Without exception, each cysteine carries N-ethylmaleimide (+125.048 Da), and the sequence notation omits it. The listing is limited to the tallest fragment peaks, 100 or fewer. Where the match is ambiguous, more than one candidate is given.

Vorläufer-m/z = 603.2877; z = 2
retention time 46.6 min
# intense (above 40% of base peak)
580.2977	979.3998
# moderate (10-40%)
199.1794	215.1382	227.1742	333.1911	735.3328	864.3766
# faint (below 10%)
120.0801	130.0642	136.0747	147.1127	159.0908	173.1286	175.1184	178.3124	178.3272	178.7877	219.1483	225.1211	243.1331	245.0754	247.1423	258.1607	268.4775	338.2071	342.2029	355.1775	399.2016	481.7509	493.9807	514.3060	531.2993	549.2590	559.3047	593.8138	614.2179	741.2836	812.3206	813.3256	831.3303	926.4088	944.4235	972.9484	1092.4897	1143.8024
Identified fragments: 979.3998 (y8); 199.1794 (a2); 735.3328 (y6); 333.1911 (y2); 227.1742 (b2); 864.3766 (y7); 1092.4897 (y9); 159.0908 (immonium W); 147.1127 (y1); 342.2029 (b3); 549.2590 (y4); 245.0754 (internal-DE)
Best hit: LLDEGETDWK (almost certain)
Calculated monoisotopic mass: 1204.5612 Da
Error: -0.3 ppm
Measured neutral mass: 1204.561 Da
Specificity: one end was not made by the enzyme
Order not shown by the fragments: G5-E6, T7-D8

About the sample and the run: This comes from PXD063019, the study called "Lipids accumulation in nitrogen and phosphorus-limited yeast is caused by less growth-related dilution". The study covers Yarrowia lipolytica and Rhodotorula toruloides. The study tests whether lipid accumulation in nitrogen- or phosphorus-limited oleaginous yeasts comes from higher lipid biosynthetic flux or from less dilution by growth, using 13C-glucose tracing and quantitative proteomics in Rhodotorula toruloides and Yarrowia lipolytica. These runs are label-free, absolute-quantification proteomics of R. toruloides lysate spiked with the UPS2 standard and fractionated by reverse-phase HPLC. Sample conditions: strain: IFO0880; material: cells; method: label-free data-dependent acquisition, Orbitrap Fusion Lumos. The proteins were cleaved with trypsin. Acquired with HCD fragmentation.